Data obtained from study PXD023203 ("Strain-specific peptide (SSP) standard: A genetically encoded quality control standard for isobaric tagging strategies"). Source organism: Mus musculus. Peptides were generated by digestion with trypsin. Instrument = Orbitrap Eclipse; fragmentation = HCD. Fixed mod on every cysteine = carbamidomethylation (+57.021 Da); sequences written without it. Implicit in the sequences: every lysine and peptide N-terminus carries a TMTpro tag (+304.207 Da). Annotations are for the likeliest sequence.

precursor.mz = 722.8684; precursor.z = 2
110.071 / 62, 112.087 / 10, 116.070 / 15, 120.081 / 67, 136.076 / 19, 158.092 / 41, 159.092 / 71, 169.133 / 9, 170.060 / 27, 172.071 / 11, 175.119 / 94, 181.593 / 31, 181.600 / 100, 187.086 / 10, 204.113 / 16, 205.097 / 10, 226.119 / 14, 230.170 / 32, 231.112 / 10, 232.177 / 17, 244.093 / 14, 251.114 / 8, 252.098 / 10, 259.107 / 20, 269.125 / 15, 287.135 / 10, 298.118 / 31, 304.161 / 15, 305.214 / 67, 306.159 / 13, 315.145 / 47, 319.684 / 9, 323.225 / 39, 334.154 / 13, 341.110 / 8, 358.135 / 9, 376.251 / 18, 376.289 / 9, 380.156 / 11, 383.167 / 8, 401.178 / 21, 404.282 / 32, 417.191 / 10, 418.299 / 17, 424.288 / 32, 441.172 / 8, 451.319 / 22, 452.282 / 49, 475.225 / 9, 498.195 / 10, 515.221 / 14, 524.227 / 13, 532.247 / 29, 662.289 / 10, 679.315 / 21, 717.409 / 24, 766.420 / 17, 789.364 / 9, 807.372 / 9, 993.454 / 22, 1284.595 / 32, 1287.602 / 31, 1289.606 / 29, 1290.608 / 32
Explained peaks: y1 = 175.119, y2 = 304.161, y4 = 475.225, y5 = 532.247, y6 = 679.315, y7 = 807.372, y8 = 993.454, b1 = 452.282, b3 = 766.420, y1-NH3 = 158.092, y2-NH3 = 287.135, y3-NH3 = 401.178, y5-NH3 = 515.221, y6-NH3 = 662.289, y7-H2O = 789.364, a1 = 424.288, internal GGNE = 358.135, R-NH3 immonium = 112.087, F immonium = 120.081, W immonium = 159.092, cleaved tag = 305.214
Candidate: FWQFGGNER (firm)
PTMs: only the fixed ones
Mass error: +0.2 ppm
Bond coverage: 7 of 8
Protein: Glycine N-acyltransferase-like protein (Gm4952, Q5FW57)
Location: 184-192
Protein's organism: Mus musculus
Order not fixed by the main ion series: G6-N7